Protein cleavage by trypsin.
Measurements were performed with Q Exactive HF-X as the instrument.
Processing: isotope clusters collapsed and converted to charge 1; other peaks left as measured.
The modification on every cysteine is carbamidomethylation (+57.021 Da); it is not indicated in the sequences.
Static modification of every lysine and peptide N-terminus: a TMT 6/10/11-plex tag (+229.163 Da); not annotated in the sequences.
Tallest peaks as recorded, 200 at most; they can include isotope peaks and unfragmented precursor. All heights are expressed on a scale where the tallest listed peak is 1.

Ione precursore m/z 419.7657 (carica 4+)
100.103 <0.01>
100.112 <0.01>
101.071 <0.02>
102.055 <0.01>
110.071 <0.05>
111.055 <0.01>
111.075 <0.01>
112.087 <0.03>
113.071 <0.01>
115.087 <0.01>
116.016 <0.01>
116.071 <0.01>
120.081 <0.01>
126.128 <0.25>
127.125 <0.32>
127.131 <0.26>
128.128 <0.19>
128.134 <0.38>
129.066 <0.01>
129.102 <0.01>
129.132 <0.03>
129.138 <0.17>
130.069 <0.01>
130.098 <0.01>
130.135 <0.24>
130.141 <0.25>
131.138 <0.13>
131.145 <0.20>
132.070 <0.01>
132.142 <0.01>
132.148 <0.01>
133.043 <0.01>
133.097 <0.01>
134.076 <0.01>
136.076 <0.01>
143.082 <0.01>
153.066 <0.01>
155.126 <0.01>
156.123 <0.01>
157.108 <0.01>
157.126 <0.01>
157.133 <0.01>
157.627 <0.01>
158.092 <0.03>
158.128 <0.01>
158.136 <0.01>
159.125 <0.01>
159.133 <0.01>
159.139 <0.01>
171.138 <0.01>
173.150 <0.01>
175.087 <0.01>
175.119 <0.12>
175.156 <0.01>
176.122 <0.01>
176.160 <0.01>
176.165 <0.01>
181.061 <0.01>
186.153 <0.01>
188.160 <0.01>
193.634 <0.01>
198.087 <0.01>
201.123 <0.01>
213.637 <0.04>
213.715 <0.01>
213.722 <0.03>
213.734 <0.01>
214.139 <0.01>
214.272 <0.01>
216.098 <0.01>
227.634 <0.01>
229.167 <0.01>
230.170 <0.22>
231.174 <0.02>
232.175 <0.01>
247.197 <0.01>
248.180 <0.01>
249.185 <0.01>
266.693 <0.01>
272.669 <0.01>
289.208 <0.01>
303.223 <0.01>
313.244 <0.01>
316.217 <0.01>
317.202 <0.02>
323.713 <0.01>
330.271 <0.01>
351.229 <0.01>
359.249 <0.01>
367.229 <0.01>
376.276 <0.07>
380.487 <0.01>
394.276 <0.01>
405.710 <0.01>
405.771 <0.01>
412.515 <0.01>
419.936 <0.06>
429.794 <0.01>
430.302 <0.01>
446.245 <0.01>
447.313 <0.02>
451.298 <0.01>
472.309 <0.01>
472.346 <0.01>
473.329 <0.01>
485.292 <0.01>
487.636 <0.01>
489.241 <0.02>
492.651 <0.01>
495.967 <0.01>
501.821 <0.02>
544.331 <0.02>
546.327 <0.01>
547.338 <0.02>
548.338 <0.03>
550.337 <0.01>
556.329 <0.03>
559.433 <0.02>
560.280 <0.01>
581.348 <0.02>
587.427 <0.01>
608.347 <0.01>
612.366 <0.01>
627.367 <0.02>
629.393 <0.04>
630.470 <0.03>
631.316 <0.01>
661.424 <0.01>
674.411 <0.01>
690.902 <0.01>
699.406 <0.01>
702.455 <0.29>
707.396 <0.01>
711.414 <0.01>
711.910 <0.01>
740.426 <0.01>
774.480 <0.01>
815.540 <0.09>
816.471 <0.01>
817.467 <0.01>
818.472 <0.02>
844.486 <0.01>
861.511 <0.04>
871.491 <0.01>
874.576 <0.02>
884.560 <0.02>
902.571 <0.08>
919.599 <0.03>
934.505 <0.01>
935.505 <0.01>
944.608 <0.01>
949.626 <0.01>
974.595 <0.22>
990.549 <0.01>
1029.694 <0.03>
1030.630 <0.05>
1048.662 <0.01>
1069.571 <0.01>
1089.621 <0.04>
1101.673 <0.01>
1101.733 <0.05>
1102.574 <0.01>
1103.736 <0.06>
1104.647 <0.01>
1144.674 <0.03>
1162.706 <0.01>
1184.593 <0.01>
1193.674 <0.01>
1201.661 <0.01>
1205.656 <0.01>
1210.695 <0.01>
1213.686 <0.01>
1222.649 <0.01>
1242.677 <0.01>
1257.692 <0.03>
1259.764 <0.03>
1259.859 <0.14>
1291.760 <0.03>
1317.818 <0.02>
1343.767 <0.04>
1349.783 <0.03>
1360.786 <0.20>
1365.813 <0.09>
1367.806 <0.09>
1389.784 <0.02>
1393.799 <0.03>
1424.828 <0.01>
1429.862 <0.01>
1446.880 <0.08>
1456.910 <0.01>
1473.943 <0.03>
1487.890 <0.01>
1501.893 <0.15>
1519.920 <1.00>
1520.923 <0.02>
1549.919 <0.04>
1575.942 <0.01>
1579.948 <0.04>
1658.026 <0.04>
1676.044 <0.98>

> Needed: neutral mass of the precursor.
With 1.00728 as the proton mass, (m/z − 1.00728) × 4 = 1675.034 Da.

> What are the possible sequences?
KDISQNKR
Est. probability: 99%

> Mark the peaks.
ion	m/z
parent	1676.04
tag reporter	128.13
tag reporter	127.13
b2	702.46
tag reporter	127.13
tag reporter	130.14
tag reporter	126.13
tag reporter	130.14
cleaved tag	230.17
y6	974.60
tag reporter	131.15
tag reporter	128.13
tag reporter	129.14
tag reporter	131.14
y1	175.12
b3	815.54
b4	902.57
b5	1030.63
y7	1089.62
y3-NH3	629.39
y5	861.51
b6	1144.67
imm R-NH3	112.09
tag reporter	129.13
y1-NH3	158.09
a1	559.43
cleaved tag iso1	231.17
b4-H2O	884.56
a4	874.58
imm Q	101.07
b1	587.43
y4	774.48
y1 iso1	176.12
y5-NH3	844.49
y2(2+)	266.69
tag reporter iso1	132.15
tag reporter iso1	132.14
y3(2+)	323.71
cleaved tag iso2	232.18
y1-H2O	157.11

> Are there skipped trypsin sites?
Uncut after K1 and K7; total 2.

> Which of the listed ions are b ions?
b1, b2, b3, b4, b5 and b6.